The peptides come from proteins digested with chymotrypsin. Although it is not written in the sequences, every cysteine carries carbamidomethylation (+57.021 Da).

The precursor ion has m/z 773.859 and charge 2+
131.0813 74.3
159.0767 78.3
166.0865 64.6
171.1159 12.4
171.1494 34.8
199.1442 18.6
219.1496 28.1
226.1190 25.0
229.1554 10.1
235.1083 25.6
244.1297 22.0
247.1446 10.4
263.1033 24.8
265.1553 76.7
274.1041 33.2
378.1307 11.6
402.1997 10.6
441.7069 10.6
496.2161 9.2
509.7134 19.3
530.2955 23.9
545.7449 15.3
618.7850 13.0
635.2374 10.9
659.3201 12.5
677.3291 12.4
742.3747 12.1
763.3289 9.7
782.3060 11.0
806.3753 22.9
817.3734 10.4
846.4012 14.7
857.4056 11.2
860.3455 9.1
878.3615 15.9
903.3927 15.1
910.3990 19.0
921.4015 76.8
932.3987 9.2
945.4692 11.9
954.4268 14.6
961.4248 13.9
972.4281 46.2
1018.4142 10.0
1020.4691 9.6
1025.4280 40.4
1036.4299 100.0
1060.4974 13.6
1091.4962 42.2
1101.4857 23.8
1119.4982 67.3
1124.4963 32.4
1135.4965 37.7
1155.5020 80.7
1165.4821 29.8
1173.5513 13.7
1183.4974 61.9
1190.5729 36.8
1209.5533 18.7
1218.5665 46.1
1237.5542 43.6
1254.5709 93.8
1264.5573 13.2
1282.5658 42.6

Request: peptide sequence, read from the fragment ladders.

With a charge of 2+, the precursor at m/z 773.859 amounts to 1545.703 Da as a neutral molecule.

b ladder (N-terminus first), start = proton (1.007):
b2 159.0767: +158.0694 = perhaps A + S, or G + T (order unknown)
b3 274.1041: +115.0274 = D
b4 402.1997: +128.0956 = K
b5 530.2955: +128.0958 = K
b6 677.3291: +147.0336 = M(+15.99)
b7 806.3753: +129.0462 = E
b8 921.4015: +115.0262 = D
b9 1036.4299: +115.0284 = D
b10 1183.4974: +147.0675 = F
b11 1282.5658: +99.0684 = V
(MH+ - H2O) less the final b ion: 246.13 = perhaps F + V (order unknown)

The steps fix {158.0694}DKKM(ox)EDDFV{246.13}, where a mass stands for residues that they leave open.

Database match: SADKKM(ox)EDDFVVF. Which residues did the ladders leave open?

158.0694: SA, 158.069 by calculation
246.13: VF, 246.137 by calculation
The peptide's calculated mass is 1545.702 Da.

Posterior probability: 0.99
Annotation: 166.0865 (y1); 265.1553 (y2); 159.0767 (b2); 274.1041 (b3); 402.1997 (b4); 530.2955 (b5); 677.3291 (b6); 806.3753 (b7); 921.4015 (b8); 1036.4299 (b9); 1183.4974 (b10); 1282.5658 (b11); 247.1446 (y2-H2O); 659.3201 (b6-H2O); 742.3747 (b7-CH4SO); 857.4056 (b8-CH4SO); 903.3927 (b8-H2O); 972.4281 (b9-CH4SO); 1018.4142 (b9-H2O); 509.7134 (b9-H2O++); 1119.4982 (b10-CH4SO); 1165.4821 (b10-H2O); 1218.5665 (b11-CH4SO); 1264.5573 (b11-H2O); 131.0813 (a2); 1155.5020 (a10); 1254.5709 (a11); 171.1494 (VV-CO internal); 199.1442 (VV internal); 235.1083 (DF-CO internal); 244.1297 (DK internal); 263.1033 (DF internal); 378.1307 (DDF internal)